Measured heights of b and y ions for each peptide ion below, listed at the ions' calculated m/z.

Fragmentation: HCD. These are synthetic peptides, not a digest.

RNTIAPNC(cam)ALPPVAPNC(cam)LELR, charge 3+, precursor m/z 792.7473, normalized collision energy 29
175.119 = 4 "y1"
288.203 = 4 "y2"
451.232 = 4 "y7(2+)"
464.227 = 15 "b8(2+)"
485.283 = 2 "b4"
499.745 = 4 "b9(2+)"
556.320 = 14 "b5"
584.811 = 6 "y10(2+)"
633.337 = 100 "y11(2+)"
767.416 = 3 "b7"
901.456 = 15 "y7"
927.447 = 2 "b8"
972.493 = 8 "y8"
998.484 = 17 "b9"
1071.562 = 7 "y9"
1110.567 = 2 "y20(2+)"
1111.568 = 46 "b10"
1168.614 = 15 "y10"
1265.667 = 54 "y11"
1378.751 = 2 "y12"

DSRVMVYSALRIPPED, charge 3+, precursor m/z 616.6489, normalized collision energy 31
134.045 = 36 "y1"
360.140 = 23 "y3"
457.193 = 65 "y4"
639.835 = 99 "b11(2+)"
688.345 = 43 "b6"
696.377 = 100 "b12(2+)"
744.903 = 18 "b13(2+)"
839.462 = 15 "y7"
851.408 = 16 "b7"
857.951 = 36 "b15(2+)"
997.531 = 24 "y9"

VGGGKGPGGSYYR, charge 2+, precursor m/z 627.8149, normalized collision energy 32
175.119 = 10 "y1"
271.140 = 6 "b4"
399.235 = 12 "b5"
456.257 = 10 "b6"
492.749 = 14 "y9(2+)"
549.770 = 13 "y11(2+)"
578.281 = 34 "y12(2+)"
588.278 = 2 "y4"
645.299 = 3 "y5"
799.373 = 47 "y7"
856.395 = 100 "y8"
984.490 = 2 "y9"
1155.554 = 2 "y12"

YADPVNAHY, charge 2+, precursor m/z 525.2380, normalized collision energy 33
182.081 = 27 "y1"
235.108 = 53 "b2"
319.140 = 53 "y2"
350.135 = 29 "b3"
350.674 = 27 "y6(2+)"
390.177 = 20 "y3"
408.188 = 9 "y7(2+)"
504.220 = 27 "y4"
603.289 = 18 "y5"
700.341 = 100 "y6"
815.368 = 43 "y7"
886.405 = 20 "y8"

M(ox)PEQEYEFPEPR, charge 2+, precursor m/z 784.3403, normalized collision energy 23
175.119 = 3 "y1"
245.095 = 30 "b2"
272.172 = 75 "y2"
374.138 = 27 "b3"
401.214 = 6 "y3"
498.267 = 100 "y4"
502.197 = 19 "b4"
597.775 = 2 "y9(2+)"
631.239 = 22 "b5"
645.336 = 82 "y5"
662.296 = 8 "y10(2+)"
710.823 = 30 "y11(2+)"
774.378 = 47 "y6"
794.303 = 13 "b6"
923.345 = 29 "b7"
937.441 = 62 "y7"
1066.484 = 39 "y8"
1070.414 = 26 "b8"
1167.466 = 1 "b9"
1194.543 = 43 "y9"
1296.509 = 16 "b10"
1323.585 = 20 "y10"
1420.638 = 8 "y11"

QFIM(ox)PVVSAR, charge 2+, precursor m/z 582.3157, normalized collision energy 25
175.119 = 2 "y1"
246.156 = 2 "y2"
276.134 = 15 "b2"
314.692 = 4 "y6(2+)"
333.188 = 15 "y3"
388.210 = 19 "y7(2+)"
389.218 = 11 "b3"
432.257 = 10 "y4"
444.752 = 11 "y8(2+)"
518.286 = 2 "y9(2+)"
531.325 = 2 "y5"
536.254 = 7 "b4"
628.378 = 100 "y6"
732.375 = 1 "b6"
775.413 = 27 "y7"
831.443 = 1 "b7"
888.497 = 20 "y8"
1035.566 = 1 "y9"

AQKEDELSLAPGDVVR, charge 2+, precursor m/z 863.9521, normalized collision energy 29
175.119 = 10 "y1"
200.103 = 20 "b2"
373.256 = 17 "y3"
457.241 = 17 "b4"
572.267 = 12 "b5"
642.357 = 100 "y6"
701.310 = 14 "b6"
713.394 = 53 "y7"
764.404 = 75 "y14(2+)"
814.394 = 15 "b7"
826.478 = 24 "y8"
913.510 = 77 "y9"
1014.510 = 12 "b9"
1026.594 = 31 "y10"
1085.547 = 22 "b10"
1155.637 = 14 "y11"
1270.664 = 28 "y12"
1399.706 = 36 "y13"
1527.801 = 7 "y14"